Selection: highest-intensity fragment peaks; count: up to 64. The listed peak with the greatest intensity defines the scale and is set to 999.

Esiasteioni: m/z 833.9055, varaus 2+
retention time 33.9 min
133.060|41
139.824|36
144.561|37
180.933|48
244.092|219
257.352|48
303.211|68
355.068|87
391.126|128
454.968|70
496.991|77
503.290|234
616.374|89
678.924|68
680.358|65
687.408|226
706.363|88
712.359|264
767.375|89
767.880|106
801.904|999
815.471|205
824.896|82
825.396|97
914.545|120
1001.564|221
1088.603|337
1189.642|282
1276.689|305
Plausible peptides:
  DQM(+15.99)STSSVQALAERK [confident]
PTMs: oxidation on M3
Molecular formula: C66H115N21O27S
Calculated mass: 1665.7992 Da
Precursor mass error: -1.6 ppm
Cleavages seen: 11 of 14
Measured neutral mass: 1665.796 Da
Stretches of unproven order: D1-Q2, A12-E13, R14-K15
Ions assigned: b2 at 244.092; y2 at 303.211; b3 at 391.126; y4 at 503.290; y5 at 616.374; y13-CH4SO++ at 680.358; y6 at 687.408; y13++ at 712.359; y14-H2O++ at 767.375; y14-NH3++ at 767.880; p-CH4SO++ at 801.904; y7 at 815.471; p-H2O++ at 824.896; p-NH3++ at 825.396; y8 at 914.545; y9 at 1001.564; y10 at 1088.603; y11 at 1189.642; y12 at 1276.689

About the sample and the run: Material from Homo sapiens was analysed. Digestion was done with trypsin. Fragmentation: HCD.